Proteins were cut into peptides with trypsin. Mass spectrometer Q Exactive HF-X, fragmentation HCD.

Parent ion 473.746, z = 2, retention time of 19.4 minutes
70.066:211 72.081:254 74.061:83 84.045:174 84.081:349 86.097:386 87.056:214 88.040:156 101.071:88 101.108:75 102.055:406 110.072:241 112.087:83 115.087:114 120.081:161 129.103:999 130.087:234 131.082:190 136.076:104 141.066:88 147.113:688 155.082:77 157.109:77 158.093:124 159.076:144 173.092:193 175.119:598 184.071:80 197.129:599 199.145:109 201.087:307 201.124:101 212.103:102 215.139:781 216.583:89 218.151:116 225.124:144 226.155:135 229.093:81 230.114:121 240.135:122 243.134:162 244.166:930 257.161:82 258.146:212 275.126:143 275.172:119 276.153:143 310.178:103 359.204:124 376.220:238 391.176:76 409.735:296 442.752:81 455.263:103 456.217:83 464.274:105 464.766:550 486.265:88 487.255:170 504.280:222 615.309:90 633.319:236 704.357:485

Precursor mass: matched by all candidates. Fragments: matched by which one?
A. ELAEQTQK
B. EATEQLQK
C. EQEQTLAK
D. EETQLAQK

Choice A, ELAEQTQK.

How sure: high, 99%
Ion assignments: y1-H2O 129.103, a2 215.139, y1 147.113, y6 704.357, a1 102.055, L/I immonium 86.097, K-NH3 immonium 84.081, y3 376.220, y5 633.319, y1-NH3 130.087, y4 504.280, y2-NH3 258.146, E-H2O immonium 84.045, y4-NH3 487.255, b2 243.134, b2-H2O 225.124, y2 275.172, y5-H2O 615.309, Q immonium 101.071, y4-H2O 486.265, T immonium 74.061, y2-H2O 257.161, K immonium 101.108